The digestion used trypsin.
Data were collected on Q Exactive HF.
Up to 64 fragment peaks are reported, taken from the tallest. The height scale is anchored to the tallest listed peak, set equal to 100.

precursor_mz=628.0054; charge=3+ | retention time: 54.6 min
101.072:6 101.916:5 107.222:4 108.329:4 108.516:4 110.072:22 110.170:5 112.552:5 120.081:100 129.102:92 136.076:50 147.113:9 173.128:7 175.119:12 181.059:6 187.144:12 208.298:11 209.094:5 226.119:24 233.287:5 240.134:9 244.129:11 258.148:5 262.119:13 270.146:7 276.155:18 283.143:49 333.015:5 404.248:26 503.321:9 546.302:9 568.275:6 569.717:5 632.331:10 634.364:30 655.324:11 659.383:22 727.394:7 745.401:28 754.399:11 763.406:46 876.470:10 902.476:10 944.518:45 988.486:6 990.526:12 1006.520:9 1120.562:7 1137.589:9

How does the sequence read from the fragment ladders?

In neutral form, the 3+ precursor at m/z 628.0054 has a mass of 1880.994 Da.

y ions in order from the C-terminus, measured from water plus a proton (19.018):
y1 147.113: +128.095 = K
y2 276.155: +129.042 = E
y3 404.248: +128.093 = K
y4 503.321: +99.073 = V
y5 634.364: +131.043 = M
y6 763.406: +129.042 = E
y7 876.470: +113.064 = L/I
y8 990.526: +114.056 = N
y9 1137.589: +147.063 = F
Gap from the last y ion to MH+: 744.41 = an unread stretch

Starting from a proton (1.007), the b series reads from the N-terminus:
b2 244.129: +243.122 = maybe D + K, or R + S; order not shown
b? 632.331: +388.202 = an unread stretch
b? 745.401: +113.070 = L/I
b? 1006.520: +261.119 = maybe F + N; order not shown

Putting the steps together: (243.122 Da)(388.202 Da)LFNLEMVKEK. This is not a full sequence. I and L are not distinguished.

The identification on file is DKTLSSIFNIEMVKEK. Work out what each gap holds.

Gap 243.122 -> DK (243.122)
Gap 388.202 -> TLSS (388.196)
Peptide mass: 1880.992 Da (calculated).

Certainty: 99%
Assignments:
mz,ion
120.081,F immonium
129.102,y1-H2O+
763.406,y6+
634.364,y5+
745.401,b7+
404.248,y3+
226.119,b2-H2O+
276.155,y2+
262.119,FN internal
990.526,y8+
244.129,b2+
632.331,b6+
876.470,y7+
1006.520,b9+
147.113,y1+
1137.589,y9+
503.321,y4+
727.394,b7-H2O+
1120.562,y9-NH3+
258.148,y2-H2O+